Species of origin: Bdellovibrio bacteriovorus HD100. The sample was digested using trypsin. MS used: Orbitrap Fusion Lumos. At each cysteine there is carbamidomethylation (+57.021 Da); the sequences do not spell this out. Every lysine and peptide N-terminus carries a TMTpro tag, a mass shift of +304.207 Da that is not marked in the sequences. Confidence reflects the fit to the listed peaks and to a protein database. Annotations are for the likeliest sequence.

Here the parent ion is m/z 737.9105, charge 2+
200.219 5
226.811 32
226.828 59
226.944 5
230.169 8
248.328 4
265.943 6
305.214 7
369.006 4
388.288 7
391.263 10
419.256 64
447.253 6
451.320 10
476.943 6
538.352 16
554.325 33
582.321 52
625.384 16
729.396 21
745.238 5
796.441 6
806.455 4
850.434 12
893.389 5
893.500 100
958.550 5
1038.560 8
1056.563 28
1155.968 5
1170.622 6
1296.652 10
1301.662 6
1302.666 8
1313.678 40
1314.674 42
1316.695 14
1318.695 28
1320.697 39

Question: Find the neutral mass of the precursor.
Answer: The value is 1473.806 Da, the product of (m/z − 1.00728) and 2.

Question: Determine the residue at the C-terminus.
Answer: Lysine, i.e. K.

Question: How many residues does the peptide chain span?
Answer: 8 residues.

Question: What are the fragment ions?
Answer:
y1+ +K 451.320
y2+ +S 538.352
y3+ +S 625.384
y5+ +GN 796.441
y6+ +P 893.500
y6++ 447.253
y7+ +Y 1056.563
b1+ +N 419.256
b2+ +Y 582.321
b5+ +PGN 850.434
y7-H2O+ 1038.560
a1+ 391.263
a2+ 554.325
p-NH3++ 729.396
whole tag 305.214

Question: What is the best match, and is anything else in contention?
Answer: NYPGNSSK
Match confidence: very high, 99%

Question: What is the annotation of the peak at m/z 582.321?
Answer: The ion b2+ accounts for m/z 582.321: the first 2 residues (NY), charge 1+.

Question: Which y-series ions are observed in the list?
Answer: y1, y2, y3, y5, y6 and y7.